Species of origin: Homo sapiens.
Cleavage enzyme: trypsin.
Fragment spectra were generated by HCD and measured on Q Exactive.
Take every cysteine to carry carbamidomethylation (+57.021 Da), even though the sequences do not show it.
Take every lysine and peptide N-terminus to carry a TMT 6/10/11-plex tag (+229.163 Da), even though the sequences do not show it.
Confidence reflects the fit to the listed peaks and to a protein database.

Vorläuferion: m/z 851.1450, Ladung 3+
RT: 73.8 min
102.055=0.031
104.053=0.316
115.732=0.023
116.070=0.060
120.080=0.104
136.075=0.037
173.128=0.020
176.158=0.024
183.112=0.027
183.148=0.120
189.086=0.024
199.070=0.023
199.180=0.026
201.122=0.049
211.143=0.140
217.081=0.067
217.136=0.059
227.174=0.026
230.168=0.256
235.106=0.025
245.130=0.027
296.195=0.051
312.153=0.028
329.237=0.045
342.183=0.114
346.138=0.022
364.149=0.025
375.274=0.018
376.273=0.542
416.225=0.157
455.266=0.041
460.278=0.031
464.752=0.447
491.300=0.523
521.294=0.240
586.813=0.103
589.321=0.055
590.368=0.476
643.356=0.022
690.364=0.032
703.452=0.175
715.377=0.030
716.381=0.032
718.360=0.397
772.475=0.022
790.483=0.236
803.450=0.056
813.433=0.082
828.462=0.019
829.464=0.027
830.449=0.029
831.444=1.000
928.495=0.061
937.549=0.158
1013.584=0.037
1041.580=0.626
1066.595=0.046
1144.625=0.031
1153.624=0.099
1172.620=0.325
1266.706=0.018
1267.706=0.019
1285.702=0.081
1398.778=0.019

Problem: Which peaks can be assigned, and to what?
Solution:
ion	m/z
imm(E)	102.06
imm(M)	104.05
imm(F)	120.08
internal LS-28	173.13
internal LS-18	183.11
internal LP-28	183.15
internal SE-28	189.09
internal SE-18	199.07
internal LL-28	199.18
internal LS	201.12
internal LP	211.14
internal SE	217.08
internal LM-28	217.14
internal LL	227.17
whole tag	230.17
internal FS	235.11
internal LM	245.13
b1	329.24
internal PLM	342.18
internal SEF-18	346.14
internal SEF	364.15
y1	376.27
internal LPLM	455.27
b2	460.28
y2	491.30
b3	589.32
y3	590.37
a4	690.36
y4	703.45
b4	718.36
y5-18	772.48
y5	790.48
y12-18^2	803.45
b5-18	813.43
b5	831.44
b6	928.50
y6	937.55
a7	1013.58
b7	1041.58
y7	1066.60
a8	1144.63
y8	1153.62
b8	1172.62
y9	1266.71
y9+i	1267.71
b9	1285.70
b10	1398.78

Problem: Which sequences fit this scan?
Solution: VMEELPLMLLSEFSLVDK
Certainty: 99%

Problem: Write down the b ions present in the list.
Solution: b1, b2, b3, b4, b5, b6, b7, b8, b9 and b10.

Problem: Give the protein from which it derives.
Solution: E3 ubiquitin-protein ligase RNF213 (RNF213, Q63HN8), residues 1760 to 1777.